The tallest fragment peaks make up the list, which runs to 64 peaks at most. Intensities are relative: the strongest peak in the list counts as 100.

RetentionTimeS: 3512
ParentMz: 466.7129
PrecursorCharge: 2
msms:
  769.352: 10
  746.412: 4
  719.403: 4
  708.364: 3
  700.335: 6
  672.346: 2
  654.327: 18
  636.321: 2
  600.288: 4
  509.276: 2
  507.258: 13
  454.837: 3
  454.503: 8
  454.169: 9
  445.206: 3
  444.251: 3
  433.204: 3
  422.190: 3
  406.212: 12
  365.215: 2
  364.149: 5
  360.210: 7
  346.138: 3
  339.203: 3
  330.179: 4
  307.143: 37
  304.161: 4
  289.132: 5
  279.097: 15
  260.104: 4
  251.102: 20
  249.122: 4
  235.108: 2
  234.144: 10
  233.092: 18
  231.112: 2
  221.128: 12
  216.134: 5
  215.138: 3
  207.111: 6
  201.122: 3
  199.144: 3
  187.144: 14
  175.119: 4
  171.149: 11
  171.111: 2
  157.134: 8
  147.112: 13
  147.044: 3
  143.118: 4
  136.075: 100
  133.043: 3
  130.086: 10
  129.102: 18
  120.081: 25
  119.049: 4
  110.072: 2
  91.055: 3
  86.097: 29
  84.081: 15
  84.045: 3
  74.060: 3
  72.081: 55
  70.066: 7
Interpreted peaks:
147.112: y1+ +K
307.143: y2+ +C[Carbamidomethyl]
406.212: y3+ +V
507.258: y4+ +T
654.327: y5+ +F
769.352: y6+ +D
279.097: b2+ +YD
129.102: y1-H2O+
130.086: y1-NH3+
289.132: y2-H2O+
636.321: y5-H2O+
251.102: a2+
201.122: internal TV
221.128: internal FT-CO
231.112: internal FT-H2O
249.122: internal FT
260.104: internal VC[Carbamidomethyl]
346.138: internal DFT-H2O
364.149: internal DFT
72.081: imm V
74.060: imm T
84.081: imm K-NH3
120.081: imm F
133.043: imm C(cam)
136.075: imm Y
Shortlist:
  YDFTVC[Carbamidomethyl]K (prob. 99%)
Chemical formula: C42H61N9O13S; Error: +0.3 ppm; Explained intensity: 65%; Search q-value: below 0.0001; Measured neutral mass: 931.411 Da; Order not fixed by the main ion series: none

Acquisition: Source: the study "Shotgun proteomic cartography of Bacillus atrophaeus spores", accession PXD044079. Species: Bacillus atrophaeus ATCC 9372. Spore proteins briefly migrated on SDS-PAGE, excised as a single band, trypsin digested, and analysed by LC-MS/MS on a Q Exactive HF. The sample: strain: ATCC 9372; material: spores; extract: SDS-PAGE single band, trypsin digest. Proteins were digested with trypsin. Spectra from Q Exactive HF.